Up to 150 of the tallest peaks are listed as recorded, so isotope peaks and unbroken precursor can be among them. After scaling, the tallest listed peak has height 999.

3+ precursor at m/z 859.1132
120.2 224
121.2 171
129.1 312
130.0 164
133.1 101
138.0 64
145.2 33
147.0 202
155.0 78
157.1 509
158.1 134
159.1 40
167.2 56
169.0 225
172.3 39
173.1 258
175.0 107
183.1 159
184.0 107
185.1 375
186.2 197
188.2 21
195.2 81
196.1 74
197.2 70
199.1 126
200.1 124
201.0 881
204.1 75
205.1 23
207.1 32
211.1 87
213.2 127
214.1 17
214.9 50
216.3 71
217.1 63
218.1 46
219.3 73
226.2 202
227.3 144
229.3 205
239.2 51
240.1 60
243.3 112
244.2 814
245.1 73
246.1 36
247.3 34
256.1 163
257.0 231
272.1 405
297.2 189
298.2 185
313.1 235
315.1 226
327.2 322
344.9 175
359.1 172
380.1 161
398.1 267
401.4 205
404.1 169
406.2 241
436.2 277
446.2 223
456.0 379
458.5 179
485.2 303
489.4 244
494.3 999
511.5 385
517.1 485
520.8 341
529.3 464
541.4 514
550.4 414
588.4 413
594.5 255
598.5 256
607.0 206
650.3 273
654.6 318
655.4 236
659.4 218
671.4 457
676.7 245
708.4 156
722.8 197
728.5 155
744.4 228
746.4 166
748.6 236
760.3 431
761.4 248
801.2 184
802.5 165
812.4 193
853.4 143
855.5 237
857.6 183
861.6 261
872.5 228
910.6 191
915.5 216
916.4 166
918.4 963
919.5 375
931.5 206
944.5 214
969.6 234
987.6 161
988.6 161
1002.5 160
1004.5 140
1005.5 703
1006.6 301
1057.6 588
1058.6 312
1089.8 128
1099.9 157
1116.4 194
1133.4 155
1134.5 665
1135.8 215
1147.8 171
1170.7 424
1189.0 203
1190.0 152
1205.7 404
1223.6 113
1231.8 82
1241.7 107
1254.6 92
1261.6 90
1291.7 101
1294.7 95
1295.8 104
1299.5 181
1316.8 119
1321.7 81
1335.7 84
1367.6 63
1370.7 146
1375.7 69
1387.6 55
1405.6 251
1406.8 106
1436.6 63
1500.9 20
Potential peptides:
- PSKLDLFNAALAEAESGTTAAATTPK, probability 99%
Modified residues: none
Chemical formula: C112H183N29O40
Error: +0.0 ppm
Explained intensity: 36%
Protein's organism: Mycolicibacterium smegmatis
Precursor neutral mass: 2574.318 Da
Order taken from the database: P1-S2, K3-D5, L6-F7, P25-K26
Explained peaks: 120.2 imm. F, 129.1 y1-18, 157.1 a2 or b3(2+), 167.2 b2-18, 185.1 b2, 226.2 y2-18, 244.2 y2, 401.4 b7(2+), 446.2 y4, 458.5 b8(2+), 517.1 y5, 529.3 b10(2+), 541.4 b5, 588.4 y6, 659.4 y7, 760.3 y16(2+) or y8, 853.4 precursor-18(3+), 861.6 y9, 915.5 b8, 918.4 y10, 919.5 y10 13C, 969.6 b9-17, 1005.5 y11, 1006.6 y11 13C, 1057.6 b10, 1058.6 b10 13C, 1134.5 y12, 1170.7 b11, 1205.7 y13, 1241.7 b12, 1370.7 b13, 1500.9 y16-18

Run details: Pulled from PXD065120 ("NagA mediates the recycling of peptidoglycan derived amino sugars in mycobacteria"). Sample source (organism): Mycolicibacterium smegmatis. Conditions of this sample: material: whole cells; medium: Middlebrook 7H9; time: mid-exponential phase (OD600 0.8); genotype: wild type. Proteins were subjected to digestion with trypsin. Instrument of acquisition: Orbitrap Fusion. Fragment m/z values are accurate only to about 0.5.